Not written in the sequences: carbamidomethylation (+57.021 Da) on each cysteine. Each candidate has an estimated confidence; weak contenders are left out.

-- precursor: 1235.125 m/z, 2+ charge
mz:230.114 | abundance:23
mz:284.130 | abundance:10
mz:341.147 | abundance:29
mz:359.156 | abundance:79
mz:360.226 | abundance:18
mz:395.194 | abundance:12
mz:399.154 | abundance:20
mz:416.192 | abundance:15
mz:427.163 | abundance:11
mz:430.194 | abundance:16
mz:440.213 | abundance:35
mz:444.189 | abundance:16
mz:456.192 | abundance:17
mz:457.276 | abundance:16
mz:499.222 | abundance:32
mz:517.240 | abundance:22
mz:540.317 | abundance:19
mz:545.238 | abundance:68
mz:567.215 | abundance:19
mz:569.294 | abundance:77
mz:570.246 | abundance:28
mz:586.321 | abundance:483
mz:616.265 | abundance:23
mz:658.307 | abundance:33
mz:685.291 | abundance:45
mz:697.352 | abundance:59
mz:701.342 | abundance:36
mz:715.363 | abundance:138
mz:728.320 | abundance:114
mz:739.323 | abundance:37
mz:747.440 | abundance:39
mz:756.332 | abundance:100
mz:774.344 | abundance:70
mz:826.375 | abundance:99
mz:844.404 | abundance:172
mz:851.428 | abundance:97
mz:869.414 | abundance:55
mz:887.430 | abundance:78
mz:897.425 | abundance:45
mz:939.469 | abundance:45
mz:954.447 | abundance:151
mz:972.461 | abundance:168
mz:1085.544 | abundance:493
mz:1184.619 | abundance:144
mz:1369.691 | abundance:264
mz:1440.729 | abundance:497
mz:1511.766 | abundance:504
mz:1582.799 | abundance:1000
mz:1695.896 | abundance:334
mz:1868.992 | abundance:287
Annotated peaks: y3 360.226, y5 586.321, y6 715.363, y7 844.404, y8 972.461, y9 1085.544, y10 1184.619, y12 1369.691, y13 1440.729, y14 1511.766, y15 1582.799, y16 1695.896, b2 230.114, b3 359.156, b4 545.238, b7 774.344, b8 887.430, y5-NH3 569.294, y6-H2O 697.352, y8-H2O 954.447, b3-H2O 341.147, b6-H2O 685.291, b7-H2O 756.332, b8-H2O 869.414, a4 517.240, int. WSAA 416.192, int. PENV 440.213, int. QEW 444.189
Proposed peptide: TQEWSAAIAAANAVLQEEPENVK (near certain, 99%)
Formula: C107H169N29O38
Calculated monoisotopic mass: 2468.2183 Da
Backbone bonds with an ion: 15 of 22
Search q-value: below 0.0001
Precursor neutral mass: 2468.235 Da
Stretches of unproven order: T1-Q2, S5-A7, N12-A13, P19-E20, N21-K23

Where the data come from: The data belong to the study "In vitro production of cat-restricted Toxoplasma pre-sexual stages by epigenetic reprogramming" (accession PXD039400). Species listed for the study: Homo sapiens and Toxoplasma gondii RH. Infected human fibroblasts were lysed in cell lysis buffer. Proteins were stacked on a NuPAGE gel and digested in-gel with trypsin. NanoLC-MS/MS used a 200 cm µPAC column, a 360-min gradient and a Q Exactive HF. Sample conditions: strain: RH AP2XII-1 mAID / AP2XI-2 mAID; material: infected human foreskin fibroblast cells; genotype: AP2XII-1 and AP2XI-2 conditional double knockdown (auxin-inducible degron); treatment: indole-3-acetic acid (AP2 depletion); time: 48 h; medium: DMEM with 10% fetal bovine serum. Enzymatic digestion was performed using trypsin. Acquisition was done on Q Exactive HF.